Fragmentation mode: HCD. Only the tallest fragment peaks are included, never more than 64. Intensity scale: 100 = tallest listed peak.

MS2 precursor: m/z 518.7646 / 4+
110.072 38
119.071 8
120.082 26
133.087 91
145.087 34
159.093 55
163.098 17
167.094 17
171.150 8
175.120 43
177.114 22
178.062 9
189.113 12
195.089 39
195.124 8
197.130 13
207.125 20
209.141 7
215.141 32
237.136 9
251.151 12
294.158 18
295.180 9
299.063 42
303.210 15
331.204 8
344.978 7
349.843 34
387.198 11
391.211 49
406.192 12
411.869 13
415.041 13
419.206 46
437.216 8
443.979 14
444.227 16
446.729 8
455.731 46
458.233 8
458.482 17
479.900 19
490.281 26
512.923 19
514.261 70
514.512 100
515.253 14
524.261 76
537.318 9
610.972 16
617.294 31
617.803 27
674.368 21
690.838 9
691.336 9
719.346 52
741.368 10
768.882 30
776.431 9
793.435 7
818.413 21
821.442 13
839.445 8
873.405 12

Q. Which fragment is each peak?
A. y1 +R at 175.12, y3 +PD at 387.20, y6 2+ +HTR at 391.21, y7 2+ +E at 455.73, y8 2+ +H at 524.26, y8 3+ at 349.84, y9 3+ +W at 411.87, y10 2+ +F at 690.84, y11 2+ +G at 719.35, y11 3+ at 479.90, y12 2+ +V at 768.88, y12 3+ at 512.92, y13 2+ +V at 818.41, y14 4+ +H at 443.98, y15 4+ +G at 458.23, b4 at 437.22, b8 at 839.45, y7-H2O 2+ at 446.73, y8-H2O 2+ at 515.25, b4-H2O at 419.21, b7-H2O at 674.37, b8-H2O at 821.44, a2 at 215.14, precursor-H2O 4+ at 514.26, precursor-NH3 4+ at 514.51, internal-GH-CO at 167.09, internal-GH at 195.09, internal-HV-CO at 209.14, internal-HV at 237.14, internal-GHV at 294.16, immonium H at 110.07, immonium F at 120.08, immonium W at 159.09, y14 4+ iso1 at 444.23, y15 4+ iso1 at 458.48, y10 2+ iso1 at 691.34

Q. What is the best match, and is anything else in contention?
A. ELGHVVGFWHEHTRPDR (near certain, 99%)